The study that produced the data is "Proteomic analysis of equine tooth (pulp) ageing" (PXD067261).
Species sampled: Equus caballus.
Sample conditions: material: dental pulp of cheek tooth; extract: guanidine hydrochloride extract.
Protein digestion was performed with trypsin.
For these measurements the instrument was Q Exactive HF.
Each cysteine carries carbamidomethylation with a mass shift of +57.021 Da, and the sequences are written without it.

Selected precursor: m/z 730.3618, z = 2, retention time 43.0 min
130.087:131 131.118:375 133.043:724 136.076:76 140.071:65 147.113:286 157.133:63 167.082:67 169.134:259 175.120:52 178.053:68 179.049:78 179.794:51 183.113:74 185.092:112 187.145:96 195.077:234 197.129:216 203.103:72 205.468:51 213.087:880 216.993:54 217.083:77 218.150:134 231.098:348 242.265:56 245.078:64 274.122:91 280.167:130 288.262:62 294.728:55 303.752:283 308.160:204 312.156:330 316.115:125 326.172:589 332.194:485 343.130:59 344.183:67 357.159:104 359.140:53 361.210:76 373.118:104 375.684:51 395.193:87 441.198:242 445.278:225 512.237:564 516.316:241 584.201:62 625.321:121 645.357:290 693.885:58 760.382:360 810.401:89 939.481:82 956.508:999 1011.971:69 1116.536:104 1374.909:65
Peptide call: ETLCPVDEAINAK, 99%
Intensity explained: 73% | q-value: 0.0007 | Protein's organism: Equus caballus | Neutral mass: 1458.709 Da | Cleavage: one end was not made by the enzyme
Ion assignments: 956.508 [y9], 213.087 [b2-H2O], 133.043 [imm. C(cam)], 326.172 [b3-H2O], 512.237 [int PVDEA], 332.194 [y3], 760.382 [y7], 231.098 [b2], 312.156 [int PVD], 645.357 [y6], 147.113 [y1], 169.134 [int PV-CO], 441.198 [int PVDE], 516.316 [y5], 445.278 [y4], 197.129 [int PV], 218.150 [y2], 130.087 [y1-NH3], 316.115 [int DEA], 625.321 [int PVDEAI], 357.159 [int CPV], 1116.536 [y10], 274.122 [int LC], 939.481 [y9-NH3], 217.083 [int DE-CO], 203.103 [a2], 344.183 [b3], 245.078 [int DE]